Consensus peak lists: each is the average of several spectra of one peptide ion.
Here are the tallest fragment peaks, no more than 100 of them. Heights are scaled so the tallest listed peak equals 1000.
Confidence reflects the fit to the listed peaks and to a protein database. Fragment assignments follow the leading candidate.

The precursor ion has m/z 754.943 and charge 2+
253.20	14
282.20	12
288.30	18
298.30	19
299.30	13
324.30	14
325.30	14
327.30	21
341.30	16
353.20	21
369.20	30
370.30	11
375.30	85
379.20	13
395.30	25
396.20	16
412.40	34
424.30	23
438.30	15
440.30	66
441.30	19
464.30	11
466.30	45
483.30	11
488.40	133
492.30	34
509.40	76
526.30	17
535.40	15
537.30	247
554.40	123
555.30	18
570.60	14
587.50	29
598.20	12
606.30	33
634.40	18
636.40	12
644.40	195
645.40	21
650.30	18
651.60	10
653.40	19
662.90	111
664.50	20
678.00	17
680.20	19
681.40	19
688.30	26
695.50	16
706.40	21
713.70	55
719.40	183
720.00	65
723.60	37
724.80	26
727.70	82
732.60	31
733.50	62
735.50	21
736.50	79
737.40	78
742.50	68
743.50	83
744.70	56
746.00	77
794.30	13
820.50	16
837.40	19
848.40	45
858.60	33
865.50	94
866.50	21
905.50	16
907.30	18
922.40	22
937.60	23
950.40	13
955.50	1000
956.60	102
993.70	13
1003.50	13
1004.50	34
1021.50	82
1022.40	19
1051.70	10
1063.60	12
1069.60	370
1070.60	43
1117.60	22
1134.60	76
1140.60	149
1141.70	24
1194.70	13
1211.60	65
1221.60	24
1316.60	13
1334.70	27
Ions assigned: 369.20 -> b(4), 370.30 -> b(4) M+1, 375.30 -> y(3), 412.40 -> a(5), 440.30 -> b(5), 441.30 -> b(5) M+1, 488.40 -> y(4), 537.30 -> b(6)-NH3, 554.40 -> b(6), 555.30 -> b(6) M+1, 587.50 -> y(5), 606.30 -> y(12)^2, 644.40 -> y(6), 645.40 -> y(6) M+1, 662.90 -> y(13)^2, 719.40 -> y(14)^2, 743.50 -> y(7), 746.00 -> parent-H2O^2, 848.40 -> b(9)-NH3, 858.60 -> y(8), 865.50 -> b(9), 866.50 -> b(9) M+1, 922.40 -> b(10), 937.60 -> y(9)-H2O, 955.50 -> y(9), 956.60 -> y(9) M+1, 1004.50 -> b(11)-NH3, 1021.50 -> b(11), 1022.40 -> b(11) M+1, 1069.60 -> y(10), 1070.60 -> y(10) M+1, 1117.60 -> b(12)-NH3, 1134.60 -> b(12), 1140.60 -> y(11), 1141.70 -> y(11) M+1, 1211.60 -> y(12), 1221.60 -> b(13), 1334.70 -> b(14)
Proposed sequence: ALLAANPDVGVLSIR
Reliability: secure
Modifications: none; Formula: C67H117N19O20; Theoretical neutral mass: 1507.8722 Da; Share of listed intensity explained: 71%; Bonds covered: 14 of 14; Order not shown by the fragments: none

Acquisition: Sample origin: Schizosaccharomyces pombe. Peptide fragmentation: CID. The fragment scans are low resolution (about ±0.5 m/z).